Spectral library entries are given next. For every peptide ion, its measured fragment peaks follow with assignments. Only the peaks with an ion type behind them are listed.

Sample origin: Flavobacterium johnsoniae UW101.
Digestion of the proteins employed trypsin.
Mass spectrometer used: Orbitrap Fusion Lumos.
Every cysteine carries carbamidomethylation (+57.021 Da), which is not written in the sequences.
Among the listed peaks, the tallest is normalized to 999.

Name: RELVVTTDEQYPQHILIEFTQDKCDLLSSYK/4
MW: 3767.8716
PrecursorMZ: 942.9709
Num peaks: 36
223.15 180 internal HI-CO
226.12 243 internal PQ
251.15 160 internal HI
310.17 256 y2
363.17 290 internal PQH
389.15 136 internal CDL
397.21 225 y3
476.26 231 internal PQHI
484.24 388 y4
498.30 298 b4
589.34 226 internal PQHIL
597.32 175 y5
597.37 605 b5
698.41 228 b6
702.42 131 internal PQHILI
710.40 203 y6
799.46 208 b7
825.43 141 y7
848.91 394 b14++
905.45 324 b15++
914.49 999 b8
962.00 324 b16++
980.49 124 y16++
985.46 450 y8
1018.54 135 b17++
1019.04 185 b17++ isotope
1043.53 622 b9
1083.06 176 b18++
1113.55 221 y9
1143.59 238 a10
1171.59 827 b10
1228.58 229 y10
1306.65 680 a11
1334.65 711 b11
1457.68 125 y12
1559.76 289 b13
Match probability: 99%

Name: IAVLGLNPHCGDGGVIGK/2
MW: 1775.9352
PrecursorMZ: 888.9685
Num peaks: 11
147.11 336 y1
185.13 834 b2
204.13 999 y2
284.20 633 b3
341.22 314 internal AVLG
454.30 521 b5
530.33 485 y6
862.41 413 y9
999.46 349 y10
1096.51 482 y11
1323.64 805 y13
Match probability: 90%
Not ruled out: IAVGLLNPHCGDGGVIGK [5%]

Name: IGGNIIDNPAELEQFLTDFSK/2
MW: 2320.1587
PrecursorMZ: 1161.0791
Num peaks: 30
171.11 96 b2
200.14 135 a3
228.13 151 b3
229.09 361 internal GGN
234.14 190 y2
285.15 103 internal GNI
298.14 237 internal PAE
314.18 478 a4
342.18 999 b4
381.21 360 y3
411.22 158 internal PAEL
427.26 417 a5
438.23 393 b5-NH3
455.26 452 b5
496.24 253 y4
540.26 150 internal PAELE
597.28 450 y5
668.32 171 internal PAELEQ
683.37 89 b7
710.37 358 y6
780.38 105 b8-NH3
857.43 343 y7
968.47 187 y8-NH3
985.49 201 y8
1114.53 237 y9
1227.62 213 y10
1356.66 141 y11
1427.69 127 y12
1524.75 486 y13
1753.81 100 y15
Match probability: 99%

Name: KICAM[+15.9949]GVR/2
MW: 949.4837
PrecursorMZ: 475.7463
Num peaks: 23
101.11 50 a1
158.09 21 y1-NH3
175.12 93 y1
214.19 44 a2
224.17 47 b2-H2O
225.16 45 b2-NH3
242.19 64 b2
323.16 16 y6-CH4SO++
331.21 53 y3
355.16 18 y6++
374.22 19 a3
385.19 24 b3-NH3
402.21 18 b3
414.24 53 y4-CH4SO
443.75 429 prec-CH4SO++
467.23 66 prec-NH3++
478.24 31 y4
485.28 147 y5-CH4SO
549.28 98 y5
645.31 999 y6-CH4SO
709.31 561 y6
758.39 527 y7-CH4SO
822.39 257 y7
Match probability: 99%